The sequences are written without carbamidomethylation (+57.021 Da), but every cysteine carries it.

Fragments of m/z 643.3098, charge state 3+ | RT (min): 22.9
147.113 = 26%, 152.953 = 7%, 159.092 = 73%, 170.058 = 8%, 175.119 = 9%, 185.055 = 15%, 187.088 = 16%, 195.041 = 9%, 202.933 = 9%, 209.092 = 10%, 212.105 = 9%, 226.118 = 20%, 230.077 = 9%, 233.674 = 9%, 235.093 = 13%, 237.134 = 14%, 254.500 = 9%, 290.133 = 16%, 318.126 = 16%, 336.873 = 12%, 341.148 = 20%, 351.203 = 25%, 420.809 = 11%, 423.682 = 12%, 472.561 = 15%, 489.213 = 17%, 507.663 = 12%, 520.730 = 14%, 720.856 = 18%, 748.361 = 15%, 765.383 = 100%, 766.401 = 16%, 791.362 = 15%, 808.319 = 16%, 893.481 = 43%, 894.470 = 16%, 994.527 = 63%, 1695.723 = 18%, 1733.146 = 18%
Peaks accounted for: 147.113 [y1 +K]; 351.203 [y3 +GF]; 765.383 [y7]; 893.481 [y8 +K]; 994.527 [y9 +T]; 230.077 [b2 +DN]; 489.213 [b4 +KM]; 748.361 [y7-NH3]; 341.148 [b3-NH3]; 290.133 [internal MW-CO]; 318.126 [internal MW]; 159.092 [W immonium]
Shortlist:
* DNKMMWQTKSQAQGFK 90%
Chemical formula: C83H130N24O25S2; Calculated mass: 1926.9080 Da; Error: -0.2 ppm; Intensity explained: 55%; Bonds covered: 7 of 15; From protein: Mannose-specific lectin (LOC106597230, A0A1S3QW80); Observed mass: 1926.908 Da

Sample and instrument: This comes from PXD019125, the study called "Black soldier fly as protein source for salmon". Origin (species): Salmo salar. The sample: material: skin mucus; time: 7 weeks of feeding. The protein sample was treated with trypsin for digestion. MS instrument: Q Exactive | fragmentation: HCD.